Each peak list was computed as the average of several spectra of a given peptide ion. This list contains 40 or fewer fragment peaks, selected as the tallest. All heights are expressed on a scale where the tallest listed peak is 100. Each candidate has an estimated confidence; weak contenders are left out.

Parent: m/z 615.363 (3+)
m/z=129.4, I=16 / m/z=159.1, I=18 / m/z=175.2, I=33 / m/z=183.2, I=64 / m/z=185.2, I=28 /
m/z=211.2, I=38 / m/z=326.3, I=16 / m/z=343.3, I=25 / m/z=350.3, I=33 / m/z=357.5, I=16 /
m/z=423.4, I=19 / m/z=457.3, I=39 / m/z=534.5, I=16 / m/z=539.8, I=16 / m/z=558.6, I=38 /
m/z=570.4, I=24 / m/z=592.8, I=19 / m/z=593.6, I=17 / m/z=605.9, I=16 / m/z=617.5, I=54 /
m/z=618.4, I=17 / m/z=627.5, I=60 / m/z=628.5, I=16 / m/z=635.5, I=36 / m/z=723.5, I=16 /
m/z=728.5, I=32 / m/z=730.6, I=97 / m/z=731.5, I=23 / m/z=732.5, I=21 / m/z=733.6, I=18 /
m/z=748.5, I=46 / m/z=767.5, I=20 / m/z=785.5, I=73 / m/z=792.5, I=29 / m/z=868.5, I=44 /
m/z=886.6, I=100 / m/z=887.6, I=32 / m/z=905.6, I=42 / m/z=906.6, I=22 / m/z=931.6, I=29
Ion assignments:
m/z 175.2: y1 +R
m/z 343.3: y3 +PA
m/z 457.3: y4 +N
m/z 570.4: y5 +I
m/z 627.5: y6 +G
m/z 728.5: y7 +T
m/z 785.5: y8 +G
m/z 886.6: y9 +T
m/z 350.3: b3 +LVH
m/z 534.5: b5 +LA
m/z 635.5: b6 +T
m/z 748.5: b7 +I
m/z 423.4: b8²⁺ +P
m/z 326.3: y3-NH3
m/z 767.5: y8-H2O
m/z 617.5: b6-H2O
m/z 730.6: b7-H2O
m/z 185.2: a2
m/z 618.4: b6-H2O+i
m/z 628.5: y6+i
m/z 731.5: b7-H2O+i
m/z 887.6: y9+i
Candidate peptides:
1. LVHLATIPITGTGINPAR: 99%
Elemental formula: C83H142N24O23; Theoretical neutral mass: 1843.0680 Da; Bond coverage: 13 of 17

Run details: Taxonomy: Zea mays. The fragmentation method was HCD. Expect fragment mass errors of up to 0.5 m/z.